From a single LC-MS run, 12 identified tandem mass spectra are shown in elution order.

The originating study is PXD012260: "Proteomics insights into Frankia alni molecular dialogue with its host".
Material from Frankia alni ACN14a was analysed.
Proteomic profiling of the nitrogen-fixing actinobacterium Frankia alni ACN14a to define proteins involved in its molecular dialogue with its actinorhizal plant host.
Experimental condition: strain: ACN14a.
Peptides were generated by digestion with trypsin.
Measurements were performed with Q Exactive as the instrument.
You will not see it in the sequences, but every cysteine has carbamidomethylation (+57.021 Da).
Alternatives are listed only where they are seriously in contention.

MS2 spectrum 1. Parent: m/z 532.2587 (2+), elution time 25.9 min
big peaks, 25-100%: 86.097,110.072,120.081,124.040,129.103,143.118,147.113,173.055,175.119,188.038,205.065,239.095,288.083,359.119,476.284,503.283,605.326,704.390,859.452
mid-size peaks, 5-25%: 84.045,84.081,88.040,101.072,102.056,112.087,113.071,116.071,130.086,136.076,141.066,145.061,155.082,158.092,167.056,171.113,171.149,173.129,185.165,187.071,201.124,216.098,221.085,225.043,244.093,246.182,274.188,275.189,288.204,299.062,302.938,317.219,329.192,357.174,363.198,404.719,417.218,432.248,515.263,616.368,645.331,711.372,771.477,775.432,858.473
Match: DGDAVEITSR selected as M+1, probability 99%
Formula: C42H71N13O19
Matched intensity: 39%
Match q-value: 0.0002
Protein's organism: Frankia alni
Observed mass: 1062.503 Da (M+1 peak)
Order taken from the database: D1-G2, T8-S9
Interpreted peaks: 175.119 [y1+], 363.198 [y3+], 476.284 [y4+], 605.326 [y5+], 704.390 [y6+], 775.432 [y7+], 173.055 [b2+], 288.083 [b3+], 359.119 [b4+], 158.092 [y1-NH3+], 88.040 [a1+], 145.061 [a2+], 244.093 [int GDA], 84.045 [E-H2O immonium], 86.097 [L/I immonium], 102.056 [E immonium], 112.087 [R-NH3 immonium]

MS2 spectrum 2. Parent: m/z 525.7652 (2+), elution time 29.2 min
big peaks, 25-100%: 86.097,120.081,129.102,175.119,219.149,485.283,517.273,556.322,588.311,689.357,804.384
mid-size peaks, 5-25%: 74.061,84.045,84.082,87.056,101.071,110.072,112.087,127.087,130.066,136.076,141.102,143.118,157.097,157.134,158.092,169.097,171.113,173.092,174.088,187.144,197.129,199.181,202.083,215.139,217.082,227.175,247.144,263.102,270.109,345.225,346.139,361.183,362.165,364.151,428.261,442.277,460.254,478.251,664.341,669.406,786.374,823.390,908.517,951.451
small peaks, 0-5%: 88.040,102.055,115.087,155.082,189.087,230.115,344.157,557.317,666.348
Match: VFDTAGVADR, probability 99%
Formula: C45H71N13O16
Matched intensity: 63%
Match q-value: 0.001
Protein's organism: Frankia alni
Observed mass: 1049.516 Da
Order taken from the database: A8-D9
Interpreted peaks: 175.119 [y1+], 361.183 [y3+], 460.254 [y4+], 517.273 [y5+], 588.311 [y6+], 689.357 [y7+], 804.384 [y8+], 951.451 [y9+], 247.144 [b2+], 158.092 [y1-NH3+], 786.374 [y8-H2O+], 344.157 [b3-H2O+], 219.149 [a2+], 129.102 [int GV-CO], 143.118 [int VA-CO], 155.082 [int TA-H2O], 157.097 [int GV], 171.113 [int VA], 173.092 [int TA], 189.087 [int DT-CO], 217.082 [int DT], 230.115 [int TAG], 263.102 [int FD], 346.139 [int FDT-H2O], 364.151 [int FDT], 74.061 [T immonium], 88.040 [D immonium], 112.087 [R-NH3 immonium], 120.081 [F immonium]

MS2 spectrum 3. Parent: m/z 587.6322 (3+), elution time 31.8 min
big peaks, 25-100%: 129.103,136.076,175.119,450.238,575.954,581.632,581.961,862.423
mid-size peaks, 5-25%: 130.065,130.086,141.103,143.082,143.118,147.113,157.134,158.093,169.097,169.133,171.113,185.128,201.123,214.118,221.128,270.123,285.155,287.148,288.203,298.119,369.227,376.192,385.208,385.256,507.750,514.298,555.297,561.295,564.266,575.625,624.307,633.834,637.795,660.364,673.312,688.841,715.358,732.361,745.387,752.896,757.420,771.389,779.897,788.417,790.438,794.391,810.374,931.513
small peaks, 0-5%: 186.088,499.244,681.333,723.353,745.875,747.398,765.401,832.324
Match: QWYIRN(+0.98)GGRDEPLR, probability 85%
Formula: C77H117N25O23
Matched intensity: 46%
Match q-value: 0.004
Protein's organism: Frankia alni
Observed mass: 1759.875 Da
Order taken from the database: Q1-R5, G7-D10
Interpreted peaks: 175.119 [y1+], 288.203 [y2+], 385.256 [y3+], 514.298 [y4+], 450.238 [y8++], 507.750 [y9++], 747.398 [b5+], 862.423 [b6+], 624.307 [b10++], 158.093 [y1-NH3+], 499.244 [y9-NH3++], 633.834 [y11-NH3++], 715.358 [y12-NH3++], 298.119 [b2-NH3+], 287.148 [a2+], 581.632 [p-H2O+++], 581.961 [p-NH3+++], 136.076 [Y immonium]

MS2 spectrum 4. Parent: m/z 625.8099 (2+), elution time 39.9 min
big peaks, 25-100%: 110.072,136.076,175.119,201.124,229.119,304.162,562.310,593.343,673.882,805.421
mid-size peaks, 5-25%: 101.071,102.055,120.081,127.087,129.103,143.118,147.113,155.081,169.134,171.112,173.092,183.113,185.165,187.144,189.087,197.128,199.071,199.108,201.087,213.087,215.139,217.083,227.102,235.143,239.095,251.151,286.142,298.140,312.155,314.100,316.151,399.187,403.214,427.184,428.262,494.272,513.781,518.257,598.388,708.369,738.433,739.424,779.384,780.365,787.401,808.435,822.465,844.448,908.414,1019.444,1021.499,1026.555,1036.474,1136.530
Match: LDSEPDVFTAR selected as M+1, probability 99%
Formula: C54H84N14O20
Matched intensity: 37%
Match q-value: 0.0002
Protein's organism: Frankia alni
Observed mass: 1249.605 Da (M+1 peak)
Order taken from the database: F8-A10
Interpreted peaks: 175.119 [y1+], 494.272 [y4+], 593.343 [y5+], 708.369 [y6+], 805.421 [y7+], 403.214 [y7++], 1021.499 [y9+], 1136.530 [y10+], 229.119 [b2+], 316.151 [b3+], 298.140 [b3-H2O+], 427.184 [b4-H2O+], 201.124 [a2+], 312.155 [int PDV], 102.055 [E immonium], 120.081 [F immonium]

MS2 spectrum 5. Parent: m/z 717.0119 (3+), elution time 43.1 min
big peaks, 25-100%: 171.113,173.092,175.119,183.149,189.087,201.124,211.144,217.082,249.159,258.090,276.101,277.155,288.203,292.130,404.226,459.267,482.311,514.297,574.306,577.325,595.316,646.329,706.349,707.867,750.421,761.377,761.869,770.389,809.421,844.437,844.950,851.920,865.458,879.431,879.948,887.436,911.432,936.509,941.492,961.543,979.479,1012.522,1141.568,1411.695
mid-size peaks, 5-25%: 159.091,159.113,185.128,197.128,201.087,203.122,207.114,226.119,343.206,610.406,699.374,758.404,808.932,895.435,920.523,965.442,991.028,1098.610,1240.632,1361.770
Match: GSMVAYQGNVEFDYKGGGLR selected as M+1, probability 99%
Formula: C94H142N26O30S
Matched intensity: 38%
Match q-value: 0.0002
Protein's organism: Frankia alni
Observed mass: 2148.014 Da (M+1 peak)
Order taken from the database: G1-M3, G8-N9, Y14-K15
Interpreted peaks: 175.119 [y1+], 288.203 [y2+], 459.267 [y5+], 750.421 [y7+], 865.458 [y8+], 1012.522 [y9+], 1141.568 [y10+], 1240.632 [y11+], 1411.695 [y13+], 706.349 [y13++], 770.389 [y14++], 851.920 [y15++], 887.436 [y16++], 276.101 [b3+], 761.377 [y14-H2O++], 761.869 [y14-NH3++], 258.090 [b3-H2O+]

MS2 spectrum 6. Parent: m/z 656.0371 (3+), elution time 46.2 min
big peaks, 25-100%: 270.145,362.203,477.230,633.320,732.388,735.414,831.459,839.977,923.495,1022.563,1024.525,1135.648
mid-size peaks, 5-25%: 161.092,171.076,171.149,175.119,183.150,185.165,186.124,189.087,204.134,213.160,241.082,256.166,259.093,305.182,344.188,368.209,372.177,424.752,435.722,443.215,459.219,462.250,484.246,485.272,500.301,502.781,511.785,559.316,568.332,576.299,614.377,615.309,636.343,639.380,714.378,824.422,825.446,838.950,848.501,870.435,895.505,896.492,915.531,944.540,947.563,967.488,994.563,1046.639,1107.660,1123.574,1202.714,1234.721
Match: TSVPDRPAVVLVVGVN(+0.98)GTGK, probability 99%
Formula: C86H148N24O28
Matched intensity: 69%
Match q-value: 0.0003
Protein's organism: Frankia alni
Observed mass: 1965.089 Da
Order taken from the database: T1-S2, P4-A8, G19-K20
Interpreted peaks: 204.134 [y2+], 305.182 [y3+], 362.203 [y4+], 477.230 [y5+], 576.299 [y6+], 633.320 [y7+], 732.388 [y8+], 831.459 [y9+], 944.540 [y10+], 839.977 [y17++], 189.087 [b2+], 824.422 [b8+], 923.495 [b9+], 462.250 [b9++], 1022.563 [b10+], 511.785 [b10++], 1135.648 [b11+], 568.332 [b11++], 1234.721 [b12+], 186.124 [y2-H2O+], 459.219 [y5-H2O+], 615.309 [y7-H2O+], 714.378 [y8-H2O+], 171.076 [b2-H2O+], 270.145 [b3-H2O+], 502.781 [b10-H2O++], 559.316 [b11-H2O++], 161.092 [a2+], 895.505 [a9+], 994.563 [a10+], 185.165 [int VL-CO], 213.160 [int VL], 256.166 [int VVG], 636.343 [int PDRPAV]

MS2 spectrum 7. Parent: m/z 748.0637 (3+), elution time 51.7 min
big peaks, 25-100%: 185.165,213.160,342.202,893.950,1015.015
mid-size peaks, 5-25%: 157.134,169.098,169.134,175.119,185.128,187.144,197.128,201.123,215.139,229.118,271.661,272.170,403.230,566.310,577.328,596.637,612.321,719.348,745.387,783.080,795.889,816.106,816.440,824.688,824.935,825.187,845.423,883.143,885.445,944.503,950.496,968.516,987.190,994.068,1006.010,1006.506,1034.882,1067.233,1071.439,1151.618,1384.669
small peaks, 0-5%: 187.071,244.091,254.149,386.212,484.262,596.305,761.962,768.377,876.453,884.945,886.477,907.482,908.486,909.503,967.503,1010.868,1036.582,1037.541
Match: LVELPVGASEDRVTGSLDLDR selected as M+1, probability 90%
Formula: C95H161N27O35
Matched intensity: 57%
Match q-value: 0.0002
Protein's organism: Frankia alni
Observed mass: 2241.169 Da (M+1 peak)
Order taken from the database: L1-V2, G7-D11, R12-D18, L19-D20
Interpreted peaks: 175.119 [y1+], 403.230 [y3+], 566.310 [y10++], 795.889 [y15++], 845.423 [y16++], 893.950 [y17++], 950.496 [y18++], 1015.015 [y19++], 213.160 [b2+], 342.202 [b3+], 884.945 [y17-H2O++], 885.445 [y17-NH3++], 1006.010 [y19-H2O++], 1006.506 [y19-NH3++], 185.165 [a2+], 169.134 [int PV-CO], 197.128 [int PV], 201.123 [int VT], 229.118 [int VE], 254.149 [int PVG]

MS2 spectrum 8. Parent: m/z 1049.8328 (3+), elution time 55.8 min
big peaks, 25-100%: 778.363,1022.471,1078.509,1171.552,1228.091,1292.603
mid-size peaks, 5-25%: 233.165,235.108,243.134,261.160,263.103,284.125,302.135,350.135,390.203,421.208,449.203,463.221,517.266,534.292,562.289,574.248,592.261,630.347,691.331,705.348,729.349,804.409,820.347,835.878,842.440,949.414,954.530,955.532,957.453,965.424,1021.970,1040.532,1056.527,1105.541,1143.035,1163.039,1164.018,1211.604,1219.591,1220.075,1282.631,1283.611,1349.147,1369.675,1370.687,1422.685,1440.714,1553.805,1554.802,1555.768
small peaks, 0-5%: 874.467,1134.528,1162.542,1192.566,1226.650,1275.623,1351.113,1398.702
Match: VSDFLELGELLCVDALHREESCGGHFR selected as M+2, probability 90%
Formula: C135H209N39O44S2
Matched intensity: 74%
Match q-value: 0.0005
Protein's organism: Frankia alni
Observed mass: 3146.477 Da (M+2 peak)
Order taken from the database: V1-D3, C12-V13, A15-E20, S21-R27
Interpreted peaks: 820.347 [y7+], 778.363 [y13++], 835.878 [y14++], 965.424 [y16++], 1021.970 [y17++], 1078.509 [y18++], 1143.035 [y19++], 1171.552 [y20++], 1228.091 [y21++], 1292.603 [y22++], 1349.147 [y23++], 1422.685 [y24++], 302.135 [b3+], 449.203 [b4+], 562.289 [b5+], 691.331 [b6+], 804.409 [b7+], 1134.528 [y19-NH3++], 1162.542 [y20-H2O++], 1163.039 [y20-NH3++], 1283.611 [y22-H2O++], 284.125 [b3-H2O+], 421.208 [a4+], 534.292 [a5+], 233.165 [int FL-CO], 235.108 [int DF-CO], 243.134 [int LE], 261.160 [int FL], 263.103 [int DF], 350.135 [int SDF], 390.203 [int FLE], 463.221 [int SDFL], 1022.471 [y17++ 13C]

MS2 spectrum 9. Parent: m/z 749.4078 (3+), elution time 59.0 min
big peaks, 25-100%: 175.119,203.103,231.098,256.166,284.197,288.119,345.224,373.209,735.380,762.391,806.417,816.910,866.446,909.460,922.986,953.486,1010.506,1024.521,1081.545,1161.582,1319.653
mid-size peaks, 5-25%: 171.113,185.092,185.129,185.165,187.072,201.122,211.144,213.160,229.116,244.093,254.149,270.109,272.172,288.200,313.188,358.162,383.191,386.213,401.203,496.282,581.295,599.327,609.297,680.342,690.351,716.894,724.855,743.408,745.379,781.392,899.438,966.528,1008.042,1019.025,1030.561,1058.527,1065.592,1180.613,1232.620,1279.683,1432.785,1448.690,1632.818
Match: AALLGPASADVVVATFYNVNPR selected as M+1, probability 99%
Formula: C102H161N27O30
Matched intensity: 23%
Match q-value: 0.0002
Protein's organism: Frankia alni
Observed mass: 2245.202 Da (M+1 peak)
Order taken from the database: A1-L3, L4-V11, N18-V19
Interpreted peaks: 175.119 [y1+], 272.172 [y2+], 386.213 [y3+], 599.327 [y5+], 762.391 [y6+], 909.460 [y7+], 1010.506 [y8+], 1081.545 [y9+], 1180.613 [y10+], 1279.683 [y11+], 256.166 [b3+], 966.528 [b11+], 1065.592 [b12+], 284.197 [int LLG]

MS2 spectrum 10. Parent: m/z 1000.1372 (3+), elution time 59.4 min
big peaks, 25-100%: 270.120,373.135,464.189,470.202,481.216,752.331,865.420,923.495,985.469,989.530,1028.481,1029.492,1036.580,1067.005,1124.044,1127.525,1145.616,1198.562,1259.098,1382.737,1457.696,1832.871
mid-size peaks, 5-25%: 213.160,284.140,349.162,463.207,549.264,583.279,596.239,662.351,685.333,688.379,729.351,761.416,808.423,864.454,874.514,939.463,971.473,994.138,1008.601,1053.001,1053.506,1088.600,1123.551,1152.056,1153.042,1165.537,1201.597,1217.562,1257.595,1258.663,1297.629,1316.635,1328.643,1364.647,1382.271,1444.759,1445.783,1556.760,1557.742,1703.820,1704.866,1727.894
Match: IVFDGRPEDVAEEVFEHYLGVDPNHGG selected as M+1, probability 99%
Formula: C134H193N35O44
Matched intensity: 49%
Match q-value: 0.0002
Protein's organism: Frankia alni
Observed mass: 2997.390 Da (M+1 peak)
Order taken from the database: I1-V2, F3-R6, P7-D9, V10-E12, P23-N24, H25-G27
Interpreted peaks: 270.120 [y3+], 481.216 [y5+], 596.239 [y6+], 752.331 [y8+], 865.420 [y9+], 1028.481 [y10+], 1165.537 [y11+], 583.279 [y11++], 213.160 [b2+], 688.379 [b6+], 1029.492 [b9+], 1328.643 [b12+], 1457.696 [b13+], 729.351 [b13++], 1556.760 [b14+], 1703.820 [b15+], 1832.871 [b16+], 985.469 [b17++], 1067.005 [b18++], 1123.551 [b19++], 1152.056 [b20++], 1201.597 [b21++], 1259.098 [b22++], 1364.647 [b24++], 464.189 [y5-NH3+], 994.138 [p-NH3+++], 349.162 [int PNH], 1124.044 [b19++ 13C]

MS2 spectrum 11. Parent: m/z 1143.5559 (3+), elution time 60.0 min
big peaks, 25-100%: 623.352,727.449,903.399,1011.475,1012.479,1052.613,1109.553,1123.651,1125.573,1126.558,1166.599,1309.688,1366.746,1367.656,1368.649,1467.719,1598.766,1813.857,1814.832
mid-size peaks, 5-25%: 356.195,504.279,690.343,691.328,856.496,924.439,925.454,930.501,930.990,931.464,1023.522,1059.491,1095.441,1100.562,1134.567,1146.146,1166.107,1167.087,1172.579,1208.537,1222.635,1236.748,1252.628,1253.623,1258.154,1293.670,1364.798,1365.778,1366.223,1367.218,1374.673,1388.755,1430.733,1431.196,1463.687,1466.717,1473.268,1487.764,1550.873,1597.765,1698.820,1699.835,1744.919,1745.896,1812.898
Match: FDSPSCFAALLGDADDGHWQIAPVEPVLGVSR selected as M+2, probability 99%
Formula: C153H228N40O48S
Matched intensity: 30%
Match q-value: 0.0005
Protein's organism: Frankia alni
Observed mass: 3427.646 Da (M+2 peak)
Order taken from the database: F1-C6, G12-D13, A14-D15, D16-H18, P23-V24, P26-R32
Interpreted peaks: 727.449 [y7+], 856.496 [y8+], 1052.613 [y10+], 1123.651 [y11+], 1236.748 [y12+], 1364.798 [y13+], 1550.873 [y14+], 930.501 [y17++], 1023.522 [y19++], 1109.553 [y21++], 1166.107 [y22++], 1222.635 [y23++], 1258.154 [y24++], 1293.670 [y25++], 1367.218 [y26++], 1100.562 [y21-H2O++], 1166.599 [y22++ 13C]

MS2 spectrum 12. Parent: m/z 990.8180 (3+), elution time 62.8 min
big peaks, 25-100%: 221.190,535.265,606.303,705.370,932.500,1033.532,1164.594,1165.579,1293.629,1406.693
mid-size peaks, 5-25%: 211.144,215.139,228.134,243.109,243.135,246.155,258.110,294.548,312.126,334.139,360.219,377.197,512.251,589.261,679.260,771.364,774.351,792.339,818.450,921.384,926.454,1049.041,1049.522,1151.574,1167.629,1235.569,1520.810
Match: DAFTDELESINQSLIEMTNLVASAMAR selected as M+1, probability 95%
Formula: C125H205N33O46S2
Matched intensity: 60%
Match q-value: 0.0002
Protein's organism: Frankia alni
Observed mass: 2969.432 Da (M+1 peak)
Order taken from the database: D1-F3, T4-E6, S9-I15, M17-T18, S23-A24, A26-R27
Interpreted peaks: 246.155 [y2+], 377.197 [y3+], 535.265 [y5+], 606.303 [y6+], 705.370 [y7+], 818.450 [y8+], 932.500 [y9+], 1164.594 [y11+], 1293.629 [y12+], 334.139 [b3+], 679.260 [b6+], 792.339 [b7+], 921.384 [b8+], 215.139 [int EL-CO], 228.134 [int IN], 243.109 [int NQ], 243.135 [int EL]